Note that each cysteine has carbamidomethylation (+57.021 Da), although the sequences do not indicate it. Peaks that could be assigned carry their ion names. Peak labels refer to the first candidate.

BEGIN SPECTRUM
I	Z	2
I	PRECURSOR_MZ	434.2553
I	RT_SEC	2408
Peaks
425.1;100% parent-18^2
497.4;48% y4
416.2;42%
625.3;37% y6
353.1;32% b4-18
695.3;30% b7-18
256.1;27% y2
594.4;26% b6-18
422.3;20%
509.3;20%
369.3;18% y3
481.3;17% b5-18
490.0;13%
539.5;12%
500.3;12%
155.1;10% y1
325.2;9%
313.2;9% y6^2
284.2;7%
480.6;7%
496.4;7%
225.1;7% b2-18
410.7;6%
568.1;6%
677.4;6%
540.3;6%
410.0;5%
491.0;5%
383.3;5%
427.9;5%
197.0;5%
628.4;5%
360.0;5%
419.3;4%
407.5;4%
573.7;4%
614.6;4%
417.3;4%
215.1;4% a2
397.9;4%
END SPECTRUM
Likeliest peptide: ELGAQLTK[Label:13C(6)15N(2)] [0.99]
Modifications: a heavy SILAC label on K8 | Formula: C31[13C]6H66N8[15N]2O13 | Calculated monoisotopic mass: 866.4953 Da | Bonds covered: 5 of 7 | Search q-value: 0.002 | Organism: Staphylococcus aureus | Measured neutral mass: 866.496 Da | Residues whose order the peaks leave open: E1-L2, G3-A4

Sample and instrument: Sample from Staphylococcus aureus subsp. aureus str. Newman. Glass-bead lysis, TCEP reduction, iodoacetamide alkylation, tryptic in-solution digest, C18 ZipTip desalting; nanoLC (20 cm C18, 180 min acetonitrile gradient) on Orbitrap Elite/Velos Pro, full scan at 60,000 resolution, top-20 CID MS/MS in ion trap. Digested with trypsin. Method used for fragmentation: CID. Fragment masses are of low resolution, good to about 0.5 m/z.